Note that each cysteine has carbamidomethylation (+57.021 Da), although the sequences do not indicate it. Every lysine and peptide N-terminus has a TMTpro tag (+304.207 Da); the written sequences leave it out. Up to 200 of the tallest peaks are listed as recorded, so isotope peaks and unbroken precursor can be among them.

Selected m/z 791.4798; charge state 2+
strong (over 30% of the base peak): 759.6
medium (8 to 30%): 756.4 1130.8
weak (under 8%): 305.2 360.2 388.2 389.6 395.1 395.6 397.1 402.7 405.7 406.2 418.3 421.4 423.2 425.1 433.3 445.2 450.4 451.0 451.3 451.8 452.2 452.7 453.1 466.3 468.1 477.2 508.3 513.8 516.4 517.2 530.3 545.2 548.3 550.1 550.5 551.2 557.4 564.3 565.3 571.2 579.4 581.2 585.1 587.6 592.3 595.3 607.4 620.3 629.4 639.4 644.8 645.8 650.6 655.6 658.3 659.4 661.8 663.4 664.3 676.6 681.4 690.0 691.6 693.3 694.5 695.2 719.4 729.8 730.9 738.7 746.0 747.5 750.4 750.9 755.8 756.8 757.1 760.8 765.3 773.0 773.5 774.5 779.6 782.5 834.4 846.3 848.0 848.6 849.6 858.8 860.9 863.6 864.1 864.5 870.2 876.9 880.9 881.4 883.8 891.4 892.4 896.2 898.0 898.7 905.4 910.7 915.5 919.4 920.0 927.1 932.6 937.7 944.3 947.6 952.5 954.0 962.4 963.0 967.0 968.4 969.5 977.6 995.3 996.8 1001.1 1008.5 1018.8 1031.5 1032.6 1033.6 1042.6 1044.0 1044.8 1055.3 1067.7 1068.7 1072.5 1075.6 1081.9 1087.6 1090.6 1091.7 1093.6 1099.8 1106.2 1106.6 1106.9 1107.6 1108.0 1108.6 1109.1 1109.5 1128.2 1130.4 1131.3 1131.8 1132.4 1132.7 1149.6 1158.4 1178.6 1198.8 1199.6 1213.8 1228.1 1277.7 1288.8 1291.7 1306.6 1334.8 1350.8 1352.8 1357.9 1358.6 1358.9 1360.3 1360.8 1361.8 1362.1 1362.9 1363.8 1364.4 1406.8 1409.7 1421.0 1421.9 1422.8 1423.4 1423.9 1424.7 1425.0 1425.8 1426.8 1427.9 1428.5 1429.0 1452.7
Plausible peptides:
  M[+15.9949]PAVAELVK, 99%
Modifications: oxidation on M1
Molecular formula: C59[13C]14H126N12[15N]4O19S
Mass error: -0.4 ppm
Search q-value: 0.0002
Source protein: Chaperone protein DnaK (dnaK, A0ABY3WCL9)
Taxon: Streptomyces formicae
Precursor neutral mass: 1580.945 Da
Identified fragments: 1130.8 y8, 452.2 b1, 451.3 y1, 773.5 b5-NH3, 863.6 y5, 719.4 b4, 663.4 y3, 550.5 y2, 1032.6 b7, 782.5 parent-H2O++, 664.3 y3 isotope, 1033.6 b7 isotope

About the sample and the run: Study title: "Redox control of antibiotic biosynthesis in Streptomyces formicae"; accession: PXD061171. Species: Streptomyces formicae. Experimental condition: material: whole-cell biomass; medium: SFM agar; time: 5 days growth. The digesting enzyme was trypsin. The peptide ions were fragmented by CID; the mass spectrometer was Orbitrap Eclipse. Fragment m/z values are accurate only to about 0.5.